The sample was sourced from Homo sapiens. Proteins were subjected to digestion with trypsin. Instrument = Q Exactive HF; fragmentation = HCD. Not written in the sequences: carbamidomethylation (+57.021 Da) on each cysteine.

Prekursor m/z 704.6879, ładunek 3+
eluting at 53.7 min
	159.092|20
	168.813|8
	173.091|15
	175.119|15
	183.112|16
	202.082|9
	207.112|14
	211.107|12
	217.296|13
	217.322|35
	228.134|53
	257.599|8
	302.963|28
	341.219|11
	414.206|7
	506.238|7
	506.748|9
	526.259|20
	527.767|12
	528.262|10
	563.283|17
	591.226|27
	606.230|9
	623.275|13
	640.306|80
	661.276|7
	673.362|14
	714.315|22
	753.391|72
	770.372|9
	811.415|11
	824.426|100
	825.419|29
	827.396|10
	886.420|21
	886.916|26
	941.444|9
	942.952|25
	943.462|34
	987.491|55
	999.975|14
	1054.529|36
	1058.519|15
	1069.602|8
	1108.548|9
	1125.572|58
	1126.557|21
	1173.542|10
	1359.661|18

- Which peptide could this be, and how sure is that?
  LNIARNEQDAYAINSYTR
Conf.: 0.99

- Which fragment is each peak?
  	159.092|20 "?"
	168.813|8 "?"
	173.091|15 "?"
	175.119|15 "y1"
	183.112|16 "?"
	202.082|9 "internal-NS"
	207.112|14 "?"
	211.107|12 "b2-NH3"
	217.296|13 "?"
	217.322|35 "?"
	228.134|53 "b2"
	257.599|8 "?"
	302.963|28 "?"
	341.219|11 "b3"
	414.206|7 "?"
	506.238|7 "?"
	506.748|9 "?"
	526.259|20 "y4"
	527.767|12 "b9(2+)"
	528.262|10 "?"
	563.283|17 "b10(2+)"
	591.226|27 "?"
	606.230|9 "?"
	623.275|13 "y5-NH3"
	640.306|80 "y5"
	661.276|7 "?"
	673.362|14 "?"
	714.315|22 "?"
	753.391|72 "y6"
	770.372|9 "?"
	811.415|11 "?"
	824.426|100 "y7"
	825.419|29 "?"
	827.396|10 "?"
	886.420|21 "y15(2+)"
	886.916|26 "y15(2+) isotope"
	941.444|9 "?"
	942.952|25 "y16(2+)"
	943.462|34 "y16(2+) isotope"
	987.491|55 "y8"
	999.975|14 "y17(2+)"
	1054.529|36 "b9"
	1058.519|15 "y9"
	1069.602|8 "?"
	1108.548|9 "b10-NH3"
	1125.572|58 "b10"
	1126.557|21 "?"
	1173.542|10 "y10"
	1359.661|18 "b12"

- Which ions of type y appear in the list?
  y1, y4, y5, y6, y7, y8, y9, y10, y15, y16 and y17.